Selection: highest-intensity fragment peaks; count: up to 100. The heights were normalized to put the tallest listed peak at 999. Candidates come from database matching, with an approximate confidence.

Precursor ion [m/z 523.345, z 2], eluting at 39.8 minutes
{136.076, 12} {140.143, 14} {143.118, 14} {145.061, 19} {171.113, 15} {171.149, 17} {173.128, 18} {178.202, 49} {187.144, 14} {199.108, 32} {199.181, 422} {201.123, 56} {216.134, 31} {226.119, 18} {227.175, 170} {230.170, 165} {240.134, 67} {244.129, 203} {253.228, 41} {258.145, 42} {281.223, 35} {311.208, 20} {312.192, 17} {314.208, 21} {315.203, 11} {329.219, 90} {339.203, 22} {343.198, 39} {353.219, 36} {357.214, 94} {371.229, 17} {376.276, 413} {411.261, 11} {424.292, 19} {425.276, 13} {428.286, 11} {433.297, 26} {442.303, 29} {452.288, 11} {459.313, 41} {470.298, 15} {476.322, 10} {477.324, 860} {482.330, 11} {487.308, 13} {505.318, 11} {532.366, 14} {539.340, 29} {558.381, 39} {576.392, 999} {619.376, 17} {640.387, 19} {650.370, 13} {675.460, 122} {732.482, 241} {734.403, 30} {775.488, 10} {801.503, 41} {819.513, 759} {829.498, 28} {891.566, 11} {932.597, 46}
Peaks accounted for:
- y1 +K(tmt), 376.276
- y2 +T, 477.324
- y3 +V, 576.392
- y4 +V, 675.460
- y5 +G, 732.482
- y6 +S, 819.513
- y7 +L, 932.597
- b2 +IL, 227.175
- b3 +S, 314.208
- b4 +G, 371.229
- b5 +V, 470.298
- y2-H2O, 459.313
- y3-H2O, 558.381
- y6-H2O, 801.503
- b4-H2O, 353.219
- b5-H2O, 452.288
- a2, 199.181
- a5, 442.303
- int SG, 145.061
- int LS-CO, 173.128
- int LS, 201.123
- int SGV-H2O, 226.119
- int LSG-H2O, 240.134
- int SGV, 244.129
- int LSG, 258.145
- int SGVV, 343.198
- int LSGV, 357.214
- whole tag, 230.170
Proposed peptide: ILSGVVTK(tmt)
Estimated probability: 99%
Next best: nothing close
Mods: a TMT 6/10/11-plex tag on K8
Molecular formula: C45[13C]4H89N10[15N]O13
Monoisotopic mass: 1044.6746 Da
Matched intensity: 87%
Bond coverage: 7 of 7
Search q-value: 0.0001
Order not fixed by the main ion series: none

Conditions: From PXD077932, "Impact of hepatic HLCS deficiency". The sample was sourced from Mus musculus. Sample conditions: run type: fraction series; material: liver; genotype: Hlcs floxed; time: 24 h fasted; tmt mix: eGFP-injected control and iCre-injected Hlcs liver knockout; fraction: 5. The enzyme used for digestion was trypsin. Mass spectrometer: Orbitrap Fusion Lumos. Fragmentation method: HCD.